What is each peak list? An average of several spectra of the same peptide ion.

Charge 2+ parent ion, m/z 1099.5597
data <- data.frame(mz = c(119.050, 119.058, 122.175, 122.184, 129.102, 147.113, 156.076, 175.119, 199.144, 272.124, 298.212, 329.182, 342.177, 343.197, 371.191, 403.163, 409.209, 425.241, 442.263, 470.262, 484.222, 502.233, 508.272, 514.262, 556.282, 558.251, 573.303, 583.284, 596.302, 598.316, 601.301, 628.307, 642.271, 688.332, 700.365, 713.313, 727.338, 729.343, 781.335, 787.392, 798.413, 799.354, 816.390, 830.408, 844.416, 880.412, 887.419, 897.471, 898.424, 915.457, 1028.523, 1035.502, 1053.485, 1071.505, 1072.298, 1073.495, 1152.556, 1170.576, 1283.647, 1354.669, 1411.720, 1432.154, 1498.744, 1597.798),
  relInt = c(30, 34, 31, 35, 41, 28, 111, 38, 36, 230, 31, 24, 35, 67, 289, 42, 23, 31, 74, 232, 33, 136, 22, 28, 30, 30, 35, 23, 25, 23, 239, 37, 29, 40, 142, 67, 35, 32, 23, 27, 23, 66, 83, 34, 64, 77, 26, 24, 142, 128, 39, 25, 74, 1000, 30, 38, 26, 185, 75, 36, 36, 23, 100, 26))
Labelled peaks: 156.08 y1 +H | 342.18 y3 +SV | 514.26 y5 +TA | 628.31 y6 +N | 729.34 y7 +T | 830.41 y8 +T | 887.42 y9 +G | 1071.51 y11 +PS | 1170.58 y12 +V | 1283.65 y13 +L | 1354.67 y14 +A | 1411.72 y15 +G | 1498.74 y16 +S | 1597.80 y17 +V | 272.12 b3 +GDV | 371.19 b4 +V | 470.26 b5 +V | 601.30 b6 +M | 700.37 b7 +V | 787.39 b8 +S | 844.42 b9 +G | 915.46 b10 +A | 1028.52 b11 +L | 1053.49 y11-H2O | 1152.56 y12-H2O | 583.28 b6-H2O | 343.20 a4 | 442.26 a5 | 573.30 a6 | 199.14 int. VV | 298.21 int. VVV | 329.18 int. SGAL | 558.25 int. PSGTTN
Peptide call: GDVVVMVSGALVPSGTTNTASVH [firm, 99%]
PTMs: none | Elemental formula: C93H156N26O33S | Intensity explained: 73% | Protein: Pyruvate kinase I (pykF, P0AD61) | Position in protein: 446-468 | Organism: Escherichia coli

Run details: This one is from Escherichia coli. Fragmentation was done with HCD.